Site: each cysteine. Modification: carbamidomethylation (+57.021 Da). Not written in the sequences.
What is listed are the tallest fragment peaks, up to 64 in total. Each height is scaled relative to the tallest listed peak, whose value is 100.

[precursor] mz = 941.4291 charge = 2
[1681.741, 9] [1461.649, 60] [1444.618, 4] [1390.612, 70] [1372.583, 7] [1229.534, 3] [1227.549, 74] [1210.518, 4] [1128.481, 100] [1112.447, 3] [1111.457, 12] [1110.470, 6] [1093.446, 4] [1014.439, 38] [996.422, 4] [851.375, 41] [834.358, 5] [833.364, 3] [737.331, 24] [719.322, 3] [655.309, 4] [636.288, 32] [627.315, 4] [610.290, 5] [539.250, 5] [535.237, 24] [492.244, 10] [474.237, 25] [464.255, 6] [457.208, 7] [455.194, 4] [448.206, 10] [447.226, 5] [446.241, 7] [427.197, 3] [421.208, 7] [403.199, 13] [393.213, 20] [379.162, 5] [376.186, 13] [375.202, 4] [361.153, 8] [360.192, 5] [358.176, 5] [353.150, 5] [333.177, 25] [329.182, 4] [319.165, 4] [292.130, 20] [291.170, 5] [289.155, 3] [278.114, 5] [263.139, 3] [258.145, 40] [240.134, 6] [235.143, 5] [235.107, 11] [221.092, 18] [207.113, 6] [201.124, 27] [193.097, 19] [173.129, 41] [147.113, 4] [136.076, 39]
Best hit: SLGYAYVNYNTTSDGEK
Certainty: 99%
Modifications: none; Chemical formula: C82H120N20O31; Mass error: +0.4 ppm; Matched intensity: 89%; Bonds covered: 14 of 16; Precursor neutral mass: 1880.844 Da; Order not fixed by the main ion series: S1-L2, G15-E16
Peak annotations: immonium Y = 136.08; y1 = 147.11; a2 = 173.13; GY-CO internal = 193.10; b2 = 201.12; YA-CO internal = 207.11; GY internal = 221.09; YA internal = 235.11; YV-CO internal = 235.14; b3-H2O = 240.13; b3 = 258.15; YV internal = 263.14; NY internal = 278.11; GYA internal = 292.13; y3 = 333.18; YNT-H2O internal = 361.15; YNT internal = 379.16; a4 = 393.21; b4-H2O = 403.20; b4 = 421.21; y4 = 448.21; GYAY internal = 455.19; b5-H2O = 474.24; b5 = 492.24; y5 = 535.24; a6 = 627.32; y6 = 636.29; b6 = 655.31; y7-H2O = 719.32; y7 = 737.33; y8-H2O = 833.36; y8 = 851.38; y9-H2O = 996.42; y9 = 1014.44; y10-H2O = 1110.47; y10-NH3 = 1111.46; y10 = 1128.48; y11-NH3 = 1210.52; y11 = 1227.55; y12 = 1390.61; y13-NH3 = 1444.62; y13 = 1461.65; y15 = 1681.74

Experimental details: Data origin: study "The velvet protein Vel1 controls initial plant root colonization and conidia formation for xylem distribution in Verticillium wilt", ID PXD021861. This sample is of Verticillium dahliae JR2 origin. Experimental condition: strain: JR2; material: mycelium; medium: potato dextrose medium; time: 72 h growth; extract: GFP-Trap affinity pull-down. Proteins were proteolysed with trypsin. Measured on Q Exactive HF. The software merged each recognised isotope cluster into one peak at charge 1.